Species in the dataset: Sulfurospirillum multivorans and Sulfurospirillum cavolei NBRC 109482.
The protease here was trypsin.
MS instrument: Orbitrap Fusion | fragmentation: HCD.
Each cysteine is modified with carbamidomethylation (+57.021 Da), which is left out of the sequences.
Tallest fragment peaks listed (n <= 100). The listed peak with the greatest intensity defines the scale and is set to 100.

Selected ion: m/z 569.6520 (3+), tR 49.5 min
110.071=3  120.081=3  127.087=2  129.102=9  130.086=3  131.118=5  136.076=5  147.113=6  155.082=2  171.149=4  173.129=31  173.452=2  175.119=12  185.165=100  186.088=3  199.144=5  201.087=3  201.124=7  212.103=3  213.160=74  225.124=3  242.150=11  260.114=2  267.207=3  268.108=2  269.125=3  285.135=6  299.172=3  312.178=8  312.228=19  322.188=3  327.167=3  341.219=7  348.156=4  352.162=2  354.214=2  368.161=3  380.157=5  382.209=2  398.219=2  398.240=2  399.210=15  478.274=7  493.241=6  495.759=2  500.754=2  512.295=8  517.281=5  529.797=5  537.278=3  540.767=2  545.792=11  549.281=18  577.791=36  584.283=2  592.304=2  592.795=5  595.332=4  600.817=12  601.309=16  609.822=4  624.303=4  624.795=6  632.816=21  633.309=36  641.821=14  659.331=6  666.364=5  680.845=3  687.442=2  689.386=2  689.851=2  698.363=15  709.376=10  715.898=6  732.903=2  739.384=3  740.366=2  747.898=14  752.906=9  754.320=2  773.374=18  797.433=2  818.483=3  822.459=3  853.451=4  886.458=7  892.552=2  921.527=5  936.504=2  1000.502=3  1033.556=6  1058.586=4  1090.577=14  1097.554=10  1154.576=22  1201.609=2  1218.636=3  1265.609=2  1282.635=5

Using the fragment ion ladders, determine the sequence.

The 3+ precursor at m/z 569.6520 corresponds to a neutral mass of 1705.934 Da.

y-ion series, C-terminus onward, starting at 19.018 (water plus a proton):
y1 175.119: +156.101 = R
y2 312.178: +137.059 = H
y3 399.210: +87.032 = S
y4 512.295: +113.085 = L/I
y5 659.331: +147.036 = M(+15.99)
y6 773.374: +114.043 = N
y7 886.458: +113.084 = L/I
y8 1000.502: +114.044 = N
y9 1097.554: +97.052 = P
y10 1154.576: +57.022 = G
y11 1282.635: +128.059 = Q
From the end of the y ladder to the whole peptide (MH+): 424.31 = a stretch that the mass alone does not identify

Reading from the N-terminal end, the b series starts at a proton (1.007):
b2 213.160: +212.153 = maybe L/I + V; order not shown
b3 312.228: +99.068 = V

Across the two ladders, b 312.228 to the complement of y 1282.635: 113.09 = L/I

From these steps alone: {212.153}VLQGPNLNM(ox)LSHR. Mass does not tell L from I, so L stands for either.

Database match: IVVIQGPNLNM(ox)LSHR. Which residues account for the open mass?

212.153 = IV (calculated 212.152)
The whole peptide comes to 1705.930 Da, against 1705.934 measured.

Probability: 0.99
Annotated peaks: 175.119: y1, 312.178: y2, 399.210: y3, 512.295: y4, 659.331: y5, 773.374: y6, 886.458: y7, 1000.502: y8, 500.754: y8++, 1097.554: y9, 549.281: y9++, 1154.576: y10, 577.791: y10++, 1282.635: y11, 641.821: y11++, 698.363: y12++, 747.898: y13++, 797.433: y14++, 213.160: b2, 312.228: b3, 595.332: y5-CH4SO, 709.376: y6-CH4SO, 822.459: y7-CH4SO, 936.504: y8-CH4SO, 1033.556: y9-CH4SO, 517.281: y9-CH4SO++, 540.767: y9-NH3++, 1090.577: y10-CH4SO, 545.792: y10-CH4SO++, 1218.636: y11-CH4SO, 1265.609: y11-NH3, 609.822: y11-CH4SO++, 632.816: y11-H2O++, 633.309: y11-NH3++, 666.364: y12-CH4SO++, 689.851: y12-NH3++, 715.898: y13-CH4SO++, 739.384: y13-NH3++, 185.165: a2, 127.087: GP-CO internal, 155.082: GP internal, 171.149: VV-CO internal, 173.129: LS-CO internal, 186.088: QG internal, 199.144: VV internal, 201.124: LS internal, 212.103: PN internal, 242.150: IQ internal, 269.125: GPN internal, 299.172: IQG internal, 341.219: VIQ internal, 382.209: GPNL internal, 398.240: VIQG internal, 110.071: immonium H